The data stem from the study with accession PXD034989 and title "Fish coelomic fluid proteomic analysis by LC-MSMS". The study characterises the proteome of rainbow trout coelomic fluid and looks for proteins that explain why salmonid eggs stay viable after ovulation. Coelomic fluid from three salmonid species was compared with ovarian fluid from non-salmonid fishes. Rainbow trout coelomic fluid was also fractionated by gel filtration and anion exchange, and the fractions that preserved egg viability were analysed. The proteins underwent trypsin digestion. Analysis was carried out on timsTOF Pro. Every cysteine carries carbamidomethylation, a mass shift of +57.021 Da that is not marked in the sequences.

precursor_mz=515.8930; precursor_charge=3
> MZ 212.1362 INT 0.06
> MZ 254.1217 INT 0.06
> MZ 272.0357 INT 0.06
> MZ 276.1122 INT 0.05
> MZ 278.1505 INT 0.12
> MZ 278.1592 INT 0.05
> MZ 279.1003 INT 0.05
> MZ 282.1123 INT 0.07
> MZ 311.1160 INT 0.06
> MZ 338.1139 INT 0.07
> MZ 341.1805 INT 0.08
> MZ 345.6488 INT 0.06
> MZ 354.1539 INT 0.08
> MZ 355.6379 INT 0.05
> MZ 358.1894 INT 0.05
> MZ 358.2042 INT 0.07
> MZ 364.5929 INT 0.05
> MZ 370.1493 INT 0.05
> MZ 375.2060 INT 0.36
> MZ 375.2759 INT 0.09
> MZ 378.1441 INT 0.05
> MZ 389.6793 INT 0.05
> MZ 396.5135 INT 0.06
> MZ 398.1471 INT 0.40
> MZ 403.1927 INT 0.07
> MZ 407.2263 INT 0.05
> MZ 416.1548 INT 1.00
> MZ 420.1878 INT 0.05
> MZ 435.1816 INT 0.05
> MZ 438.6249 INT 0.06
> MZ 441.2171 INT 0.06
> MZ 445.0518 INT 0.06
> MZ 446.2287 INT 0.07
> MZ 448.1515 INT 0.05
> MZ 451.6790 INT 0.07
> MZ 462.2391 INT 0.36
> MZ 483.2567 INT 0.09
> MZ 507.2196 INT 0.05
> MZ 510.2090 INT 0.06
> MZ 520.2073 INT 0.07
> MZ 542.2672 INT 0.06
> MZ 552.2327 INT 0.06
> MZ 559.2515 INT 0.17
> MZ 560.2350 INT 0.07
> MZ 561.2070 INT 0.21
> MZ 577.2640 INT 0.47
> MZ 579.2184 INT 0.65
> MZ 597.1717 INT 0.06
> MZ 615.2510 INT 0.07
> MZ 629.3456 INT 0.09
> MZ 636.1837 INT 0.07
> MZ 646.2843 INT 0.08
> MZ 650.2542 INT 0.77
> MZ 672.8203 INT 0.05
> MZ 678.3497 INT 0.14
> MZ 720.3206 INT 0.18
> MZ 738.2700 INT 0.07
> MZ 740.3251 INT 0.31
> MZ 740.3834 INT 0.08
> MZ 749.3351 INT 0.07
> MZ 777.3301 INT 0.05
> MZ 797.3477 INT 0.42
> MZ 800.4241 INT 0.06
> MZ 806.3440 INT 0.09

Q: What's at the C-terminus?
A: Residue: lysine (K).

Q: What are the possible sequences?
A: DYHYAVGYDSPMK
Posterior probability: 0.99

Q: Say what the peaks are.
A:
278.1505	y2
279.1003	b2
375.2060	y3
398.1471	b3-18
416.1548	b3
462.2391	y4
559.2515	y5-18
560.2350	y5-17
561.2070	b4-18
577.2640	y5
579.2184	b4
650.2542	b5
740.3251	y6
797.3477	y7
806.3440	b7

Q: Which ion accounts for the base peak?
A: At m/z 416.1548: b3, corresponding to the first 3 residues (DYH), charge 1+.

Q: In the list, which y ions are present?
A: y2, y3, y4, y5, y6 and y7.

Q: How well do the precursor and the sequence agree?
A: Error in ppm: -2.2 (calculated m/z 515.8941).